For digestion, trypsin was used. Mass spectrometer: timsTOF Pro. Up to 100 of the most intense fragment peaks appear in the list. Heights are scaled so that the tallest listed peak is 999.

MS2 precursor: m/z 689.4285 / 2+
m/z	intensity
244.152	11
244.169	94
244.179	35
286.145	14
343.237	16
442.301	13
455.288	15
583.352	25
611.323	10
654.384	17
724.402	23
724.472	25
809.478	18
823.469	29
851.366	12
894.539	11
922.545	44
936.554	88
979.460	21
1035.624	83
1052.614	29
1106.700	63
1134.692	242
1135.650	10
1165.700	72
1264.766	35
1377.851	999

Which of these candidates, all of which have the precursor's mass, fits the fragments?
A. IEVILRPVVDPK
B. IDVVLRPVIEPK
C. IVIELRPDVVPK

Select C (IVIELRPDVVPK). Matches (b and y ions) = 6 for A, 3 for B and 13 for C.

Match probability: 0.99
Peak identities:
ion	m/z
y2	244.17
y3	343.24
y4	442.30
b4	455.29
y10²⁺	583.35
y6	654.38
b6	724.47
b8	936.55
b9	1035.62
y9	1052.61
a10	1106.70
b10	1134.69
y10	1165.70
y11	1264.77
precursor	1377.85